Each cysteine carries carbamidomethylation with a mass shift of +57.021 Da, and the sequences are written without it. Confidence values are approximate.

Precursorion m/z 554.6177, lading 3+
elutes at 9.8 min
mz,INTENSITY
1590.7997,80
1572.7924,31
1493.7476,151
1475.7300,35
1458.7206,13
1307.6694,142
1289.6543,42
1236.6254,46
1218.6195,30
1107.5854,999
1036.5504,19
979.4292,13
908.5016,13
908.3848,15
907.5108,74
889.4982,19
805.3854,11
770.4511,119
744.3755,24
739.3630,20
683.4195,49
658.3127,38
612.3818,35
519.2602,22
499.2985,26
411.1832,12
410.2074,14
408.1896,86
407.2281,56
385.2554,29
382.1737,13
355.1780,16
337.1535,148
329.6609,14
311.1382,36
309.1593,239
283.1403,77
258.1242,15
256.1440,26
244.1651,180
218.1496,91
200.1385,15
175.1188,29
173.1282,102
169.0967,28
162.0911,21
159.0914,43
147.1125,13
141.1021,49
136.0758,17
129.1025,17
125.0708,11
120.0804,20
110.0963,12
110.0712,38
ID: APWAEAEHSALNPLR, near certain, 99%
Mods: none
Chemical formula: C74H112N22O22
Calculated mass: 1660.8322 Da
Error: -0.5 ppm
Cleavages seen: 13 of 14
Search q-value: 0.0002
Precursor neutral mass: 1660.831 Da
Residues whose order the peaks leave open: P13-L14
Peak annotations:
y1 175.1188
y3 385.2554
y4 499.2985
y5 612.3818
y6 683.4195
y7 770.4511
y8 907.5108
y9 1036.5504
y10 1107.5854
y11 1236.6254
y12 1307.6694
y13 1493.7476
y14 1590.7997
b2 169.0967
b3 355.1780
b9 979.4292
y8-H2O 889.4982
y11-H2O 1218.6195
y12-H2O 1289.6543
y13-H2O 1475.7300
y14-H2O 1572.7924
a2 141.1021
internal WA 258.1242
H immonium 110.0712
W immonium 159.0914

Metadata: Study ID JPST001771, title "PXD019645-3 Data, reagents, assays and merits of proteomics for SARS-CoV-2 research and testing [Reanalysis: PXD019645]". Sample conditions: material: cells. The protease used was trypsin. Instrument for these spectra: Orbitrap Fusion Lumos.